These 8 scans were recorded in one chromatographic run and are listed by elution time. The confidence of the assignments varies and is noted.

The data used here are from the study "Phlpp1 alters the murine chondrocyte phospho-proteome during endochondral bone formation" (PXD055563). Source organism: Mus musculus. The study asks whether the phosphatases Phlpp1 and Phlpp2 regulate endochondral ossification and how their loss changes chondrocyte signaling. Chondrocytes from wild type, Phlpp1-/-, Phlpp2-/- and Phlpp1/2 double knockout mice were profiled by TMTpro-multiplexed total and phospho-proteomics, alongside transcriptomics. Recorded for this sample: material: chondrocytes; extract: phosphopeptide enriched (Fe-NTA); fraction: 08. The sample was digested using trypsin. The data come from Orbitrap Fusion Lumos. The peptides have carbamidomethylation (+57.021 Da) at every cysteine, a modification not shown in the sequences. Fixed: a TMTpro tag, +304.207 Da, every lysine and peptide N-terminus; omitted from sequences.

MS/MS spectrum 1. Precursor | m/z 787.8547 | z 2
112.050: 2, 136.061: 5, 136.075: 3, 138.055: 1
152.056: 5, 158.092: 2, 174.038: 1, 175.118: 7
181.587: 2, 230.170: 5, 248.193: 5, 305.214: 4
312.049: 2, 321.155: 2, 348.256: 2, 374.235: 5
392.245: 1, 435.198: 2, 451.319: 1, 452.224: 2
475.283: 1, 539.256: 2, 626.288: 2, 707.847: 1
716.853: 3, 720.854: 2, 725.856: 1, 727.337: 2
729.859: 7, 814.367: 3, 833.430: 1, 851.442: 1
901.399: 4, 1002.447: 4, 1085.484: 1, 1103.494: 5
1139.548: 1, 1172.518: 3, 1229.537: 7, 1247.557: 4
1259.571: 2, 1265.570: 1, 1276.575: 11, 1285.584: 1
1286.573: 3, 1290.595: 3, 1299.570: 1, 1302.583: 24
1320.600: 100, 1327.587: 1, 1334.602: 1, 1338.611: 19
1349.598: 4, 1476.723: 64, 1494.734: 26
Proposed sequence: S(+79.97)TTSSTSSGGYR 80%; ST(+79.97)TSSTSSGGYR 5%
Peak labels for the leading candidate:
* 175.118 = y1
* 452.224 = y4
* 539.256 = y5
* 626.288 = y6
* 727.337 = y7
* 814.367 = y8
* 901.399 = y9
* 1002.447 = y10
* 1103.494 = y11
* 158.092 = y1-NH3
* 321.155 = y2-NH3
* 435.198 = y4-NH3
* 1085.484 = y11-H2O
* 475.283 = b2-H3PO4
* 851.442 = b6-H3PO4
* 1139.548 = b10-H3PO4
* 136.075 = Imm-Y
* 305.214 = whole tag

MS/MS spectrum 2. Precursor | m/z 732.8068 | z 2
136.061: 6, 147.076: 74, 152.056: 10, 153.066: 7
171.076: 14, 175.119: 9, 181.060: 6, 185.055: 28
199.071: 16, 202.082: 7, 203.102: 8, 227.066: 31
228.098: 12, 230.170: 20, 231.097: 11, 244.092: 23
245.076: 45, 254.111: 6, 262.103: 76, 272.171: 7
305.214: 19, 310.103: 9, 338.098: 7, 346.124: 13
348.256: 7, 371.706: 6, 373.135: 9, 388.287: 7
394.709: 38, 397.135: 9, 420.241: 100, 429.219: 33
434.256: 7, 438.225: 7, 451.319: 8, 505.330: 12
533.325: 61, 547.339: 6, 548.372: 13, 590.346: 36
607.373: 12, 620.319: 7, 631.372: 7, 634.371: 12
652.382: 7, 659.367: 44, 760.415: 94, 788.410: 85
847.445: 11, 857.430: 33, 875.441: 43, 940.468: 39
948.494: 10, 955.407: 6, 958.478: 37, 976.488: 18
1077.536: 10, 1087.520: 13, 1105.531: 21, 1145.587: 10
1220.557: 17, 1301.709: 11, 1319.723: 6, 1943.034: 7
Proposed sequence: DIGS(+79.97)ESTEDQ 99%
Cleavages seen: 5 of 9
Stretches of unproven order: S4-E8
Peak labels:
* 147.076 = y1
* 262.103 = y2
* 420.241 = b1
* 533.325 = b2
* 590.346 = b3
* 244.092 = y2-H2O
* 245.076 = y2-NH3
* 373.135 = y3-H2O
* 659.367 = b4-H3PO4
* 788.410 = b5-H3PO4
* 875.441 = b6-H3PO4
* 955.407 = b6-H2O
* 976.488 = b7-H3PO4
* 1105.531 = b8-H3PO4
* 1220.557 = b9-H3PO4
* 505.330 = a2
* 203.102 = int TE-CO
* 231.097 = int TE
* 346.124 = int TED
* 305.214 = whole tag

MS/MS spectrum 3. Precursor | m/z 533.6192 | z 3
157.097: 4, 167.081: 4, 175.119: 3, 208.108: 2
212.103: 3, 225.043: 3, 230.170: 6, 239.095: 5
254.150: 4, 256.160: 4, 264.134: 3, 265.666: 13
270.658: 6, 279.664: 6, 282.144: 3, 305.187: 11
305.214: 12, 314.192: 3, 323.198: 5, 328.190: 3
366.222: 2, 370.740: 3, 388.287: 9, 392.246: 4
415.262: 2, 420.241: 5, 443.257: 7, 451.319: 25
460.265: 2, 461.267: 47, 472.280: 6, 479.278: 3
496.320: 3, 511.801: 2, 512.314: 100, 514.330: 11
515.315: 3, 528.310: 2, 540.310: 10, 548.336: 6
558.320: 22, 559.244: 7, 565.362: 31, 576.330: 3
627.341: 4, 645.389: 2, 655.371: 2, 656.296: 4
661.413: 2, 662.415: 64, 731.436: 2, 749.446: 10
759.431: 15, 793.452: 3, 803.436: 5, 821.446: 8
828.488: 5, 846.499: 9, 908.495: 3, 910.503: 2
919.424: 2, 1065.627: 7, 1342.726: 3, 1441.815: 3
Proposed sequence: SS(+79.97)PPPSPNK 98%
Cleavages seen: 8 of 8
Stretches of unproven order: none
Peak labels:
* 451.319 = y1
* 565.362 = y2
* 662.415 = y3
* 749.446 = y4
* 846.499 = y5
* 472.280 = y6++
* 392.246 = b1
* 559.244 = b2
* 656.296 = b3
* 548.336 = y2-NH3
* 645.389 = y3-NH3
* 323.198 = y3-NH3++
* 731.436 = y4-H2O
* 366.222 = y4-H2O++
* 828.488 = y5-H2O
* 511.801 = y7-H2O++
* 461.267 = b2-H3PO4
* 558.320 = b3-H3PO4
* 655.371 = b4-H3PO4
* 919.424 = b6-H2O
* 212.103 = int PN
* 264.134 = int PPS-H2O
* 282.144 = int PPS
* 305.214 = whole tag

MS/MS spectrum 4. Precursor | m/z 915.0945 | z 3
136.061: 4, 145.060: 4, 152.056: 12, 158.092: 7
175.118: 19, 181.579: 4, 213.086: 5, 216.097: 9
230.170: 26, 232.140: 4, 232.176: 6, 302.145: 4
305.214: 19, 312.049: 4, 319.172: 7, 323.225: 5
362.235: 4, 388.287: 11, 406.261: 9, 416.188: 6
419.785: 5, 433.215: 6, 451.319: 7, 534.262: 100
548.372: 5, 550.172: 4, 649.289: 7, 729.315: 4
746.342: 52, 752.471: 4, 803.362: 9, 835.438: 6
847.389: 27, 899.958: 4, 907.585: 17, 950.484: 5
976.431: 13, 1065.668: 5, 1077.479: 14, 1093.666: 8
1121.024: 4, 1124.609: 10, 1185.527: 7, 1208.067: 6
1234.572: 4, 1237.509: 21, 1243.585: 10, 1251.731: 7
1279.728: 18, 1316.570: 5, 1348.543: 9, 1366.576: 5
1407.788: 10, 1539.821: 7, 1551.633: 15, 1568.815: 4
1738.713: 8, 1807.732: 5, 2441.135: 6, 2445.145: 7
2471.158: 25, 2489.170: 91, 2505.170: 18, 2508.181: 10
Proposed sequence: TKS(+79.97)WGEQCTETPDTNSGR with an M+1 precursor 99%
Cleavages seen: 14 of 17
Stretches of unproven order: S3-W4, G5-Q7
Peak labels:
* 175.118 = y1
* 232.140 = y2
* 319.172 = y3
* 433.215 = y4
* 534.262 = y5
* 649.289 = y6
* 746.342 = y7
* 847.389 = y8
* 976.431 = y9
* 1077.479 = y10
* 1237.509 = y11
* 1551.633 = y14
* 406.261 = b1
* 419.785 = b2++
* 158.092 = y1-NH3
* 302.145 = y3-NH3
* 416.188 = y4-NH3
* 729.315 = y7-NH3
* 1348.543 = y12-NH3
* 907.585 = b3-H3PO4
* 1093.666 = b4-H3PO4
* 1279.728 = b6-H3PO4
* 1407.788 = b7-H3PO4
* 145.060 = int SG
* 213.086 = int PD
* 216.097 = int TN
* 305.214 = whole tag

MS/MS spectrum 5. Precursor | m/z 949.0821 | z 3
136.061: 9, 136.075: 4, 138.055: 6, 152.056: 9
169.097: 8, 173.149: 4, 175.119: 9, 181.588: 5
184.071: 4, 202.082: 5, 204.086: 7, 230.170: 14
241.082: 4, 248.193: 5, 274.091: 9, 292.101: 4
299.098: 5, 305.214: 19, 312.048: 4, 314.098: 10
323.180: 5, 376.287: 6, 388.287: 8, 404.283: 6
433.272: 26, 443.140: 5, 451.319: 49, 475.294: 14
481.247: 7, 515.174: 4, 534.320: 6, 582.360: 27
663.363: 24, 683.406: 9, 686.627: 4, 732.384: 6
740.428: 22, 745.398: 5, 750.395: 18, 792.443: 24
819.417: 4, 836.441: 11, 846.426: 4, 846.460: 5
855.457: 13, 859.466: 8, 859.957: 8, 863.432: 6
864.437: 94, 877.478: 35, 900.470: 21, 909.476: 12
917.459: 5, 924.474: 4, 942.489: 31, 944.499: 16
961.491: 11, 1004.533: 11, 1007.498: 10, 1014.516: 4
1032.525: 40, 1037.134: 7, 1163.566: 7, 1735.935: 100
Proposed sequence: QTESNPAMS(+79.97)NSDEESNGTMK 35%; QTESNPAMSNS(+79.97)DEESNGTMK 30%; QTESNPAMSNSDEES(+79.97)NGTMK 25%
Peak labels for the leading candidate:
* 451.319 = y1
* 582.360 = y2
* 683.406 = y3
* 740.428 = y4
* 433.272 = b1
* 534.320 = b2
* 663.363 = b3
* 750.395 = b4
* 864.437 = b5
* 961.491 = b6
* 1032.525 = b7
* 1163.566 = b8
* 924.474 = y6-NH3
* 732.384 = b4-H2O
* 846.426 = b5-H2O
* 1014.516 = b7-H2O
* 836.441 = a5
* 1004.533 = a7
* 305.214 = whole tag

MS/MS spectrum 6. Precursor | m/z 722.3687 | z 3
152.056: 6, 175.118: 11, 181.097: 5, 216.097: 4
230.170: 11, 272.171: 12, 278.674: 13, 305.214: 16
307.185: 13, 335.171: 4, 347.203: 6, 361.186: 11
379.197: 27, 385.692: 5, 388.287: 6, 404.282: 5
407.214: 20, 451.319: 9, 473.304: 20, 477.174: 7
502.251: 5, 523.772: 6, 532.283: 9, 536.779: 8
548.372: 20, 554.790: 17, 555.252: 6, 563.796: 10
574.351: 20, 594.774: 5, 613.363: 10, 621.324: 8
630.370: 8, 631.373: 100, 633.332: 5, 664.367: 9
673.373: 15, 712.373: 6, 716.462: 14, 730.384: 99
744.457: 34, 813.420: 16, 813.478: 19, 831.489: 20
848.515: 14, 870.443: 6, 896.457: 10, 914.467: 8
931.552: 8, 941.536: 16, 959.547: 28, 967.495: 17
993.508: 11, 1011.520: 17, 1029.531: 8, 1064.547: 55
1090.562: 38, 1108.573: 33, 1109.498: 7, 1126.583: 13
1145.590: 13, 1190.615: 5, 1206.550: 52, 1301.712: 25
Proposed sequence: PATGISQPPTT(+79.97)PTGQATR 98%
Cleavages seen: 12 of 17
Stretches of unproven order: P1-A2, P9-T11, G14-Q15, A16-T17
Peak labels:
* 175.118 = y1
* 347.203 = y3
* 532.283 = y5
* 633.332 = y6
* 730.384 = y7
* 1109.498 = y10
* 555.252 = y10++
* 1206.550 = y11
* 473.304 = b2
* 574.351 = b3
* 631.373 = b4
* 744.457 = b5
* 831.489 = b6
* 959.547 = b7
* 712.373 = y7-H2O
* 813.420 = y8-H3PO4
* 407.214 = y8-H3PO4++
* 914.467 = y9-H3PO4
* 1011.520 = y10-H3PO4
* 1108.573 = y11-H3PO4
* 554.790 = y11-H3PO4++
* 594.774 = y11-H2O++
* 613.363 = b4-H2O
* 813.478 = b6-H2O
* 941.536 = b7-H2O
* 716.462 = a5
* 931.552 = a7
* 216.097 = int SQ
* 477.174 = int PPTT(+79.97)
* 305.214 = whole tag

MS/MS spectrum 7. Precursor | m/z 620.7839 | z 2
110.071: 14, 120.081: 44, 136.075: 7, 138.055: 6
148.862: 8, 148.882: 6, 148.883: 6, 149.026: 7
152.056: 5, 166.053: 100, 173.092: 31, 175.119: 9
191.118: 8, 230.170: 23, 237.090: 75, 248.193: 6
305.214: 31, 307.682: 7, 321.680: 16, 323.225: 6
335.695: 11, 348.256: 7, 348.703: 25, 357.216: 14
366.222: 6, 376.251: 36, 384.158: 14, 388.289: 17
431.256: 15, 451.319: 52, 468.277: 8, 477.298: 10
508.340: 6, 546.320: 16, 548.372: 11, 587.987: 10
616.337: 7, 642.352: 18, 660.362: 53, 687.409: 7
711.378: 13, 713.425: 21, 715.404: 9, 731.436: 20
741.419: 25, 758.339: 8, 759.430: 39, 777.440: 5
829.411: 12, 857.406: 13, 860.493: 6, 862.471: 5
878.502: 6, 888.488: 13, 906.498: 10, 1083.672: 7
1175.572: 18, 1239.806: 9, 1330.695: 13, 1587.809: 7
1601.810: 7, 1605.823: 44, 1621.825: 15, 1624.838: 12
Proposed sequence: ATS(+79.97)NVFAM(+15.99) 99%
Cleavages seen: 6 of 7
Stretches of unproven order: S3-N4
Peak labels:
* 166.053 = y1
* 237.090 = y2
* 384.158 = y3
* 376.251 = b1
* 477.298 = b2
* 758.339 = b4
* 857.406 = b5
* 173.092 = y2-CH4SO
* 546.320 = b3-H3PO4
* 660.362 = b4-H3PO4
* 759.430 = b5-H3PO4
* 906.498 = b6-H3PO4
* 348.256 = a1
* 829.411 = a5
* 120.081 = Imm-F
* 305.214 = whole tag

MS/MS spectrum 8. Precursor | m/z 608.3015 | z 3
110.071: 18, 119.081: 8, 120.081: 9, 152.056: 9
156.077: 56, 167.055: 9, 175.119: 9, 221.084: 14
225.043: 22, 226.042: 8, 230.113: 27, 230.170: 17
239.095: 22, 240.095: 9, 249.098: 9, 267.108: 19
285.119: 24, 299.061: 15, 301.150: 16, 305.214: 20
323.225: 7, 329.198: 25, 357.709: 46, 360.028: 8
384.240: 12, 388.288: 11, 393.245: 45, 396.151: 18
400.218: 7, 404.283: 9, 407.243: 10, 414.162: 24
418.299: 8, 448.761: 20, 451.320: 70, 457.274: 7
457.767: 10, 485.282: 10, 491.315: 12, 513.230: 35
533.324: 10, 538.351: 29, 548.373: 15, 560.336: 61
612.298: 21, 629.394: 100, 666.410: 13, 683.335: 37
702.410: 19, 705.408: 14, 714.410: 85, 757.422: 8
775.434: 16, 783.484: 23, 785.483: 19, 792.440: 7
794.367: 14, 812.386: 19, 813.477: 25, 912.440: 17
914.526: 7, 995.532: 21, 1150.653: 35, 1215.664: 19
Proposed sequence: SVS(+79.97)PGVTQAVVEEH 99%
Cleavages seen: 9 of 13
Stretches of unproven order: S1-V2, S3-G5, T7-Q8
Peak labels:
* 156.077 = y1
* 285.119 = y2
* 414.162 = y3
* 513.230 = y4
* 612.298 = y5
* 683.335 = y6
* 912.440 = y8
* 491.315 = b2
* 812.386 = b5
* 267.108 = y2-H2O
* 396.151 = y3-H2O
* 560.336 = b3-H3PO4
* 714.410 = b5-H3PO4
* 813.477 = b6-H3PO4
* 914.526 = b7-H3PO4
* 301.150 = int TQA
* 400.218 = int VTQA
* 110.071 = Imm-H
* 305.214 = whole tag